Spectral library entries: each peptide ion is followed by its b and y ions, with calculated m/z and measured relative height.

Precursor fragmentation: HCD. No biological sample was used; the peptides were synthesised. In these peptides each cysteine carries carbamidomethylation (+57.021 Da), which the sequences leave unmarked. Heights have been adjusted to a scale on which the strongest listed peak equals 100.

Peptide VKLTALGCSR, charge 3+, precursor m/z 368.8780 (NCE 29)
479.203|100 y4
262.151|19 y2
422.182|15 y3
175.119|14 y1
513.340|12 b5
592.287|11 y5
211.594|5 y3^2
663.324|3 y6
764.372|3 y7
240.105|3 y4^2
228.171|2 b2
296.647|2 y5^2
341.255|1 b3
503.279|1 y9^2

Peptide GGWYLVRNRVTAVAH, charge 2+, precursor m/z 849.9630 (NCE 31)
156.077|100 y1
772.428|56 b14^2
227.114|41 y2
832.446|23 b7
736.910|17 b13^2
687.375|14 b12^2
326.182|10 y3
301.130|10 b3
867.480|9 y8
676.345|6 b6
498.267|5 y5
397.219|5 y4
577.277|5 b5
597.336|5 y6
464.193|4 b4

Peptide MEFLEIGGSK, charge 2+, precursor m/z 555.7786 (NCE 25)
850.467|100 y8
261.090|63 b2
703.398|30 y7
590.314|27 y6
979.509|27 y9
408.159|18 b3
461.272|11 y5
348.188|9 y4
425.737|8 y8^2
521.243|3 b4
650.285|2 b5
291.166|2 y3
763.370|1 b6
490.258|1 y9^2
147.113|1 y1
234.145|1 y2
352.203|1 y7^2